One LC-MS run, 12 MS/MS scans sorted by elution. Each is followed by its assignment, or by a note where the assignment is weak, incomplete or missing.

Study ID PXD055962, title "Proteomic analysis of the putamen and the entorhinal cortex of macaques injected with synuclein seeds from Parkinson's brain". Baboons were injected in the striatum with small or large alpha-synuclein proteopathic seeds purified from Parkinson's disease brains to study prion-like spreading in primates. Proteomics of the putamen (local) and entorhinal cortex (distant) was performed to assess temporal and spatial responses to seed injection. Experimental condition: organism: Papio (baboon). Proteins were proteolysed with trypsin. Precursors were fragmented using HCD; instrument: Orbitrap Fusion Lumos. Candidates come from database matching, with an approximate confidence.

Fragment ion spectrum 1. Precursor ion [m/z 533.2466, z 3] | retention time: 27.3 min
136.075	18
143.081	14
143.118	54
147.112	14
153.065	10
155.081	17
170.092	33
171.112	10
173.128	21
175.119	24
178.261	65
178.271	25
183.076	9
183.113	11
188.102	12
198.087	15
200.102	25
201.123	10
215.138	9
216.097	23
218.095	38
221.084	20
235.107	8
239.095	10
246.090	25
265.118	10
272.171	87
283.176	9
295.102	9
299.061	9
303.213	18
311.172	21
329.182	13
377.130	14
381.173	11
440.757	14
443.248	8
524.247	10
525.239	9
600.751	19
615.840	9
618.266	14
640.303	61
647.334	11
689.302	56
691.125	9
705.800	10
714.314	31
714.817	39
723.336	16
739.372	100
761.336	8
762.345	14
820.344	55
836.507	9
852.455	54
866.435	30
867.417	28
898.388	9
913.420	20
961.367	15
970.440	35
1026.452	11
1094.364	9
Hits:
1. AVGGIC(+71.04)QDYDSDKR | 40%
Peak labels:
175.12	y1
303.21	y2
898.39	y7
1026.45	y8
600.75	y9^2
714.31	y12^2
171.11	b2
705.80	y12-NH3^2
143.12	a2
136.08	imm. Y
714.82	y12^2 M+1

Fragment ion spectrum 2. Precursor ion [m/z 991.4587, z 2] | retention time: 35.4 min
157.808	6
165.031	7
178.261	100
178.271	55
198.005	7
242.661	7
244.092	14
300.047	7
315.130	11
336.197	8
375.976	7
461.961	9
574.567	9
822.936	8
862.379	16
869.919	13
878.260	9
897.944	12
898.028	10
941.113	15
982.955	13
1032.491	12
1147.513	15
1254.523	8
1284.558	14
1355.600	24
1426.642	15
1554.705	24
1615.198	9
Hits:
1. NEAIQAAHDAVAQE(+14.02)GQC(+57.02)R | 75%
2. NEAIQAAHDAVAQEGQC(+57.02)R(+14.02) | 5%
The doubt is over which residue is modified.
Peak labels for the leading candidate:
862.38	y7
1032.49	y9
1147.51	y10
1284.56	y11
1355.60	y12
1426.64	y13
1554.71	y14
869.92	y16^2
244.09	b2
315.13	b3
982.96	prec-NH3^2

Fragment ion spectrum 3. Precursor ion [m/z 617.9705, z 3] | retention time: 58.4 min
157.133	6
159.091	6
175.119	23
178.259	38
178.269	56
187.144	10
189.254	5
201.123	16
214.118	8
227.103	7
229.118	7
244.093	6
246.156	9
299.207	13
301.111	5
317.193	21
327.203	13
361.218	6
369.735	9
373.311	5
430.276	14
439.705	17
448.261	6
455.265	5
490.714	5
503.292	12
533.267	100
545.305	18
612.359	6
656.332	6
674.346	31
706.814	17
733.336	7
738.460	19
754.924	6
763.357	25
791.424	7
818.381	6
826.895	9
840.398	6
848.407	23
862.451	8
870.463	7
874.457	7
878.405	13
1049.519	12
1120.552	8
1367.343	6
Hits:
1. GVGIISEGNETVEDIAAR + a sodium ion in place of a proton (+21.982 Da) (site open) | 90%
Peak labels:
175.12	y1
246.16	y2
317.19	y3
430.28	y4
545.31	y5
674.35	y6
874.46	y8
706.81	y13^2
763.36	y14^2
848.41	y16^2
214.12	b3
327.20	b4
656.33	y6-H2O
299.21	a4
301.11	internal GNE

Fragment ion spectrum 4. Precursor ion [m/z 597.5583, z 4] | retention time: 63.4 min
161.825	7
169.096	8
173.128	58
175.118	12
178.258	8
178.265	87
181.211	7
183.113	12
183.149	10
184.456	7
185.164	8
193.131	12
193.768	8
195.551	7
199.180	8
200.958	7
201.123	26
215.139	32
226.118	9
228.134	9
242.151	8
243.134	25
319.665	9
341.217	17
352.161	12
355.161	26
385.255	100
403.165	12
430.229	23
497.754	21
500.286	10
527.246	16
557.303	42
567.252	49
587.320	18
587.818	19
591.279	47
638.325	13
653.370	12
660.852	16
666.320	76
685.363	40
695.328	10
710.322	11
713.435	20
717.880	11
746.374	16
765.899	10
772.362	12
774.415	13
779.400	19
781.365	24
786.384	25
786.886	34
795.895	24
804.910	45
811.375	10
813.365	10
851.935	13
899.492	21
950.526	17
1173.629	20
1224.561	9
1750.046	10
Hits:
1. DVHSQVIC(+71.04)EVAHVTLQGDPLR | 75%
Peak labels:
175.12	y1
385.26	y3
193.13	y3^2
500.29	y4
557.30	y5
685.36	y6
899.49	y8
653.37	y12^2
804.91	y14^2
352.16	b3
567.25	b5
666.32	b6
779.40	b7
591.28	b10^2
695.33	b12^2
851.94	b15^2
786.38	b14-H2O^2
638.33	a6
173.13	internal VT-CO
183.11	internal VT-H2O
201.12	internal VT
215.14	internal TL
228.13	internal QV
242.15	internal LQ
341.22	internal QVI
403.17	internal C(+71.04)EV
786.89	b14-H2O^2 M+1

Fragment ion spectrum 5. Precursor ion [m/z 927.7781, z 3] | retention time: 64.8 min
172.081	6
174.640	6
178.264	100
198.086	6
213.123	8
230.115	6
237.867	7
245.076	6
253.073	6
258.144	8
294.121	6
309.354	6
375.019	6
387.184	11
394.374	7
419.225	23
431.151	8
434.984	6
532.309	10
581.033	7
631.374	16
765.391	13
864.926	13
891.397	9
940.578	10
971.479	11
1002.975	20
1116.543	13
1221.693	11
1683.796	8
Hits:
1. SAVEYNIFEGM(+15.99)E(+14.02)C(+57.02)HGSPLVVISQGK | 35%
Peak labels:
419.23	y4
532.31	y5
631.37	y6
940.58	y9
1221.69	y12
864.93	y16^2
1002.98	y18^2
1116.54	y20^2
258.14	b3
387.18	b4

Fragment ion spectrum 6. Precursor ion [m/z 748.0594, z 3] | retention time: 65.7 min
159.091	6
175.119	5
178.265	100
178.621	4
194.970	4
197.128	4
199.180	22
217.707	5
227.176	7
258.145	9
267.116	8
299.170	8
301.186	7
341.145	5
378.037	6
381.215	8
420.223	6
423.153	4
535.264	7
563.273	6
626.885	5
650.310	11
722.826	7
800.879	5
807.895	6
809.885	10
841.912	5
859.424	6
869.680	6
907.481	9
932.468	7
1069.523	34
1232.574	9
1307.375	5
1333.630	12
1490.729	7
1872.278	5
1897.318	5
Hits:
1. ILQGLVEGVTYPAC(+71.04)HGIWSK | 35%
Peak labels:
420.22	y3
1069.52	y9
535.26	y9^2
1232.57	y10
1333.63	y11
809.89	y14^2
859.42	y15^2
227.18	b2
800.88	y14-H2O^2
199.18	a2
258.15	internal GVT
299.17	internal LQG
650.31	internal PAC(+71.04)HGI
159.09	imm. W

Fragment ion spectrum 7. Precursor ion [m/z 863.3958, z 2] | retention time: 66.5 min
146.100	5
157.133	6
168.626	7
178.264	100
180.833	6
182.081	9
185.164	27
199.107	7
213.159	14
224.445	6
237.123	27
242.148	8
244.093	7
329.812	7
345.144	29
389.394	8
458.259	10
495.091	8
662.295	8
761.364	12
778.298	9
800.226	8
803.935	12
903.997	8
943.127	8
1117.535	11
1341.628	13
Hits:
1. IVSSASTDLQDYTYY | 90%
PTMs: none; Precursor error: -0.6 ppm; Bond coverage: 6 of 14; Specificity: one end was not made by the enzyme
Peak labels:
182.08	y1
345.14	y2
213.16	b2
458.26	b5
761.36	b8
1117.54	b11
185.16	a2

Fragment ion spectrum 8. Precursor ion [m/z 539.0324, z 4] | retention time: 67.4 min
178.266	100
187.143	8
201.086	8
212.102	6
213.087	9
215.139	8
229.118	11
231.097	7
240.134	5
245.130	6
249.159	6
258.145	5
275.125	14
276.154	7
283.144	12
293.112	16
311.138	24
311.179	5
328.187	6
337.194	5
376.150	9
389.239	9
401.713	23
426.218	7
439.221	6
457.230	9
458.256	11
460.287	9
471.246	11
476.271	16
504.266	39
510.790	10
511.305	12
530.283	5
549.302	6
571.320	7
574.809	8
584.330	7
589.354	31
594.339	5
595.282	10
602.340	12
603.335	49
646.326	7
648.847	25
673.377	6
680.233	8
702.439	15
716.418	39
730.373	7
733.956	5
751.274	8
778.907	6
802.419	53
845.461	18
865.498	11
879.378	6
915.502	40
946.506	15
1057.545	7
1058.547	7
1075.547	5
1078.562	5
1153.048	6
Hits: no confident match

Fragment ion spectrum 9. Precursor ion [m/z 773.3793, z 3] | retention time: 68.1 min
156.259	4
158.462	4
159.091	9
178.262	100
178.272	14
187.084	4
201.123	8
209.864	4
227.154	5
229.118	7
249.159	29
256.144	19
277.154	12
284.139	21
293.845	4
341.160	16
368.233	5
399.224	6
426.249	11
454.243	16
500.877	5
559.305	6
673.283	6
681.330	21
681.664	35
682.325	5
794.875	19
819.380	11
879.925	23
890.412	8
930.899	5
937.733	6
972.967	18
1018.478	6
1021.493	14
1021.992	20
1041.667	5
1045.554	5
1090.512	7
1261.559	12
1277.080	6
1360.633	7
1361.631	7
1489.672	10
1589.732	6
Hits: unidentified

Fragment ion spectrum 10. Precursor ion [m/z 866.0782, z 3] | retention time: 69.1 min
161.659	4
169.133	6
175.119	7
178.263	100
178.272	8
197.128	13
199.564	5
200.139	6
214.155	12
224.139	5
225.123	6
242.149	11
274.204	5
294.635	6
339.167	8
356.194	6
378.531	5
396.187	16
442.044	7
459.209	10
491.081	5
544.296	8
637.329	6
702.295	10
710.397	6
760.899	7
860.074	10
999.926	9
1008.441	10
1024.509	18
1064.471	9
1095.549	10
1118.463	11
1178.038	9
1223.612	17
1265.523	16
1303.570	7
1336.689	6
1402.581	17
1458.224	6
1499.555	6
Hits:
1. QLNIIQNAEAVHFFC(+57.02)NYE(+14.02)ESR | 20%
2. QLNIIQNAEAVHFFC(+57.02)NYEE(+14.02)SR | 20%
The doubt is over which residue is modified.
Peak labels for the leading candidate:
175.12	y1
1118.46	y8
1265.52	y9
1402.58	y10
1064.47	y17^2
1178.04	y19^2
242.15	b2
356.19	b3
224.14	b2-H2O
225.12	b2-NH3
339.17	b3-NH3
214.16	a2
860.07	prec-H2O^3

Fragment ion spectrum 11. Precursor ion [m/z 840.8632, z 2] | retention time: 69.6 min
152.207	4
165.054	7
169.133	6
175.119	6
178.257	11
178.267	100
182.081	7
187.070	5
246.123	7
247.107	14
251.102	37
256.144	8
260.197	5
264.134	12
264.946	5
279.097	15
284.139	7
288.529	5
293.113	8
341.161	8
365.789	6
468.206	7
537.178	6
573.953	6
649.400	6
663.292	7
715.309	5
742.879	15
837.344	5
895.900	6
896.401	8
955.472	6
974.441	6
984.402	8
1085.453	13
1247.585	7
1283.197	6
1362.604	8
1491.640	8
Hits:
1. DYFGLTFC(+71.04)DADSQK | 40%
Peak labels:
663.29	y6
837.34	y7
984.40	y8
1085.45	y9
279.10	b2
251.10	a2

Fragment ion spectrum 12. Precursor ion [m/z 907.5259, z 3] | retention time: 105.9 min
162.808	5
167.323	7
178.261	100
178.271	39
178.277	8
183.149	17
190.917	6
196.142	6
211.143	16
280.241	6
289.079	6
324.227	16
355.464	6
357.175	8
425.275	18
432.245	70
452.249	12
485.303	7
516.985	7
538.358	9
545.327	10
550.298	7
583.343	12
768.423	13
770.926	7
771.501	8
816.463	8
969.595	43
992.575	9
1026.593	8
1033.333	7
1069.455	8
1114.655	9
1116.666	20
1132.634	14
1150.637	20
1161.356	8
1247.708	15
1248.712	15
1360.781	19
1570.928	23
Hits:
1. SAPTILGQPATIPIIMFPTLLIPTSK | 90%
PTMs: none; Precursor error: -1.4 ppm; Bond coverage: 11 of 25; Specificity: one end was not made by the enzyme
Peak labels:
432.25	y4
545.33	y5
771.50	y7
969.60	y9
485.30	y9^2
1116.67	y10
1570.93	y14
357.18	b4
583.34	b6
768.42	b8
1150.64	b12
1247.71	b13
1360.78	b14
452.25	b5-H2O
1132.63	b12-H2O
183.15	internal IP-CO
211.14	internal IP
324.23	internal IPI
425.28	internal PTIL
538.36	internal PTLLI
1248.71	b13 M+1